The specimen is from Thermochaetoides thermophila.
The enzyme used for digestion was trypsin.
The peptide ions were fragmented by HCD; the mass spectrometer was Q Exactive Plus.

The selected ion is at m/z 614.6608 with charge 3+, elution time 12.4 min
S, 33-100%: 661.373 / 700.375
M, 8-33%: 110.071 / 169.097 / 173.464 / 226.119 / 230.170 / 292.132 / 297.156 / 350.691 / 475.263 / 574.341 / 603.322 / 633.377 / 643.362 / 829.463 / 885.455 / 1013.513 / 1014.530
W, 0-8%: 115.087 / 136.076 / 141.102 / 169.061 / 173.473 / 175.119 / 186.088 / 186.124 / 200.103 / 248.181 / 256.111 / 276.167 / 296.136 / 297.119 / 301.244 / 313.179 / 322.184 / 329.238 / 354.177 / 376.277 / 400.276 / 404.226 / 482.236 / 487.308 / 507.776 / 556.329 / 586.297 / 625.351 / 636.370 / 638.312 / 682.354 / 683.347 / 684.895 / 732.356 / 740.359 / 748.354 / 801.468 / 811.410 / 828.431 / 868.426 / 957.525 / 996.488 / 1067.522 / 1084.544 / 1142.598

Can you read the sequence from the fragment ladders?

The precursor's neutral mass is 1840.961 Da, given m/z 614.6608 and charge 3+.

y series, C-terminal end first, starting from the mass of water plus a proton (19.018):
y1 175.119: +156.101 = R
y2 276.167: +101.048 = T
y3 404.226: +128.059 = Q
y4 475.263: +71.037 = A
y5 603.322: +128.059 = Q
y6 700.375: +97.053 = P
y7 828.431: +128.056 = Q
y8 885.455: +57.024 = G
y9 1013.513: +128.058 = Q
y10 1084.544: +71.031 = A
From the final y ion to the whole peptide (MH+): 757.42 = a stretch of undetermined residues

b series, reading in from the N-terminus, initial value a proton (1.007):
b1 329.238: +328.231 = V with the terminal +229.16
b2 400.276: +71.038 = A
b3 487.308: +87.032 = S
b4 574.341: +87.033 = S
b5 661.373: +87.032 = S
b7 829.463: +168.090 = possibly A + P
b8 957.525: +128.062 = Q
b10 1142.598: +185.073 = possibly A + N, or G + Q

The complement of y 1084.544 lies 97.06 from b 661.373: P

Matched to (tmt)-VASSSPAQGQPQAQTR, 1840.959 Da calc.

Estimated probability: 0.99
Assignments: 141.102 -> int(PA-CO); 169.097 -> int(PA); 175.119 -> y1+; 186.088 -> int(QG); 200.103 -> int(AQ); 226.119 -> int(QP); 230.170 -> whole tag; 276.167 -> y2+; 297.156 -> int(PAQ); 301.244 -> a1+; 329.238 -> b1+; 350.691 -> y6++; 354.177 -> int(QPQ); 400.276 -> b2+; 404.226 -> y3+; 475.263 -> y4+; 482.236 -> int(PAQGQ); 487.308 -> b3+; 556.329 -> b4-H2O+; 574.341 -> b4+; 586.297 -> y5-NH3+; 603.322 -> y5+; 633.377 -> a5+; 643.362 -> b5-H2O+; 661.373 -> b5+; 683.347 -> y6-NH3+; 700.375 -> y6+; 801.468 -> a7+; 811.410 -> y7-NH3+; 828.431 -> y7+; 829.463 -> b7+; 868.426 -> y8-NH3+; 885.455 -> y8+; 957.525 -> b8+; 996.488 -> y9-NH3+; 1013.513 -> y9+; 1067.522 -> y10-NH3+; 1084.544 -> y10+; 1142.598 -> b10+